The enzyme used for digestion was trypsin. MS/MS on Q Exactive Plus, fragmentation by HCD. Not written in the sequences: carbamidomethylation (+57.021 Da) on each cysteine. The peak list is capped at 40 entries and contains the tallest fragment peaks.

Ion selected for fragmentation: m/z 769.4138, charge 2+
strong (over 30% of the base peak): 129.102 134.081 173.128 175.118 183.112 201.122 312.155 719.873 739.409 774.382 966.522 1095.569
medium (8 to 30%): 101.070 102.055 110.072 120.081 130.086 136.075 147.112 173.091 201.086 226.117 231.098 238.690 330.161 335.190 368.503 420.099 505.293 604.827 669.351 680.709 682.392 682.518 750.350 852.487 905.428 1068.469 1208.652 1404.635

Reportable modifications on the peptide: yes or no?
No modifications to list.

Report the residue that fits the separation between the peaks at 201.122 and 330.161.
The difference is 129.039, which corresponds to glutamate (E), residue mass 129.043.

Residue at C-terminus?
K, lysine.

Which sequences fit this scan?
VTELENLPHGLSTK
Confidence in the match: near certain
Competing matches: nothing close

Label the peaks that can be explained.
147.112 -> y1 | 335.190 -> y3 | 505.293 -> y5 | 739.409 -> y7 | 852.487 -> y8 | 966.522 -> y9 | 1095.569 -> y10 | 1208.652 -> y11 | 604.827 -> y11++ | 669.351 -> y12++ | 719.873 -> y13++ | 201.122 -> b2 | 330.161 -> b3 | 129.102 -> y1-H2O | 130.086 -> y1-NH3 | 183.112 -> b2-H2O | 312.155 -> b3-H2O | 173.128 -> a2 | 231.098 -> internal TE | 102.055 -> imm E | 110.072 -> imm H

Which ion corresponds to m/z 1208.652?
At m/z 1208.652: y11, corresponding to the last 11 residues (LENLPHGLSTK), charge 1+.

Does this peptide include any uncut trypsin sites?
The peptide contains none.

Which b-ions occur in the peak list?
b2 and b3.

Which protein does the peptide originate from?
Protein-serine/threonine kinase (Mp_3g24810, A0AAF6B4G9), residues 73 to 86.